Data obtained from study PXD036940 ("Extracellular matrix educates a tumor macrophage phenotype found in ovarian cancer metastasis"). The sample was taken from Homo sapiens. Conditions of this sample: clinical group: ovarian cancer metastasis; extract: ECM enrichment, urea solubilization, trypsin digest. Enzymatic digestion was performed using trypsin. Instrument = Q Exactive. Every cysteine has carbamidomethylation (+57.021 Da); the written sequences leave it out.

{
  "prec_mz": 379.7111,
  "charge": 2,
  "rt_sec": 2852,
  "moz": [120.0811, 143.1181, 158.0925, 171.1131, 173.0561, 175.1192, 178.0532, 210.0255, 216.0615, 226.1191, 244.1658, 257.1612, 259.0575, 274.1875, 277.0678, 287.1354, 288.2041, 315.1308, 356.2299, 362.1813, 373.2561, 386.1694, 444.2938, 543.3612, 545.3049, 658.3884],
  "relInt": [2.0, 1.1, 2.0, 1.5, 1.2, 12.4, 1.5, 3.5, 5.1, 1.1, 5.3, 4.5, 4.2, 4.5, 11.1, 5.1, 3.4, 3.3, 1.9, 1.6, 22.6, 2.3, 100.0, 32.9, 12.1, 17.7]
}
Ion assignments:
mz,ion
175.1192,y1
274.1875,y2
373.2561,y3
444.2938,y4
543.3612,y5
658.3884,y6
216.0615,b2
315.1308,b3
386.1694,b4
158.0925,y1-NH3
257.1612,y2-NH3
356.2299,y3-NH3
287.1354,a3
143.1181,internal-VA-CO
171.1131,internal-VA
Top hit: [Carbamyl]-GDVAVVR
Confidence: 90%
Mods: carbamylation on the N-terminus
Elemental formula: C31H55N11O11
Error: -0.8 ppm
Bonds covered: 6 of 6
Protein: Trifunctional enzyme subunit alpha, mitochondrial (HADHA, P40939)
Location: 47-53
Taxon: Homo sapiens
Precursor neutral mass: 757.408 Da
Order not shown by the fragments: none